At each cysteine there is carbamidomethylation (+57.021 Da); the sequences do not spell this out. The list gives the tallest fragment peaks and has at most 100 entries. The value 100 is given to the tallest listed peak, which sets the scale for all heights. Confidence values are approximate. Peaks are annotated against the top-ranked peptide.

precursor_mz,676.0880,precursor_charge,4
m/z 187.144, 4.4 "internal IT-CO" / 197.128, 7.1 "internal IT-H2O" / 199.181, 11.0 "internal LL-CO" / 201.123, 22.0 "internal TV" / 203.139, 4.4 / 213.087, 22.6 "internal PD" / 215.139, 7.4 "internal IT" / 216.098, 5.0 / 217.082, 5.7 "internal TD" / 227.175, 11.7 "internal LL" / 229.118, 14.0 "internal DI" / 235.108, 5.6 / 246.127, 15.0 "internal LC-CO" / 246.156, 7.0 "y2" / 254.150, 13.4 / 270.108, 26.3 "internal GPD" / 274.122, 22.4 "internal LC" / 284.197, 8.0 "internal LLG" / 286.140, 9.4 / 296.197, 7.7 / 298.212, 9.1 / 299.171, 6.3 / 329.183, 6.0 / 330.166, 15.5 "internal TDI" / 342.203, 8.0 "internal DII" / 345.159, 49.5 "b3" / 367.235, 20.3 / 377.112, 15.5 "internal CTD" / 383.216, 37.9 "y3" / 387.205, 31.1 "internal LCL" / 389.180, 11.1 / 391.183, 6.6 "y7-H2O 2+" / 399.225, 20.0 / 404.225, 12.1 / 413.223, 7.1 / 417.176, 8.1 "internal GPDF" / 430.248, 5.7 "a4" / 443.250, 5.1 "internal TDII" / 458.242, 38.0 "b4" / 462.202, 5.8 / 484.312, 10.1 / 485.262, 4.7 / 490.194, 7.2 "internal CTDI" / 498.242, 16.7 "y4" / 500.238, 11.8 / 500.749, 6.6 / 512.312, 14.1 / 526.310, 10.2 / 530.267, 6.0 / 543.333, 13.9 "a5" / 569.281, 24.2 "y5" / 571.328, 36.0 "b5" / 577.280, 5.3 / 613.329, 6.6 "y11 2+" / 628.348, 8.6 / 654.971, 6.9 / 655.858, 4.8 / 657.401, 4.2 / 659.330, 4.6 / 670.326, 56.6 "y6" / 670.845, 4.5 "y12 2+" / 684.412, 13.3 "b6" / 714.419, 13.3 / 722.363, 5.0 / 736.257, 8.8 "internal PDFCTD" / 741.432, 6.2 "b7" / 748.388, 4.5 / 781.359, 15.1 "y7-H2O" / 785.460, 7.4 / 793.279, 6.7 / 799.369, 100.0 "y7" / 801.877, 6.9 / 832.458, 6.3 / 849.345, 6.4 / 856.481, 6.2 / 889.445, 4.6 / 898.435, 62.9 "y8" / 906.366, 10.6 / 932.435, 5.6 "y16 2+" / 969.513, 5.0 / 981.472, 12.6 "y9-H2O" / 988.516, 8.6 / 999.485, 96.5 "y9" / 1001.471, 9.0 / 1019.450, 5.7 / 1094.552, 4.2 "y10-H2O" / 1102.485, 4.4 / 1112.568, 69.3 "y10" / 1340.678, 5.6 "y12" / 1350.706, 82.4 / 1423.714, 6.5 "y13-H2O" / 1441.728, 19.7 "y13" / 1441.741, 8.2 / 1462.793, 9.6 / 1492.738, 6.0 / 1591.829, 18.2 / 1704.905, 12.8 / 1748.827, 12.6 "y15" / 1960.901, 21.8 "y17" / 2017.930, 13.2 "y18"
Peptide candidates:
1. ALCLLLGPDFCTDIITVETADHAR - 99%
PTMs: only the fixed ones
Elemental formula: C117H189N31O38S2
Explained intensity: 68%
Cleavages seen: 19 of 23
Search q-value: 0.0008
Order taken from the database: A1-C3, F10-C11, A23-R24

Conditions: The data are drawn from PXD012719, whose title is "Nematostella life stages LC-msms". Sample origin: Nematostella vectensis. Digestion of the proteins employed trypsin. Source instrument: Q Exactive. These are deconvoluted peaks, so an ion of higher charge, the precursor included, can appear at its 1+ m/z.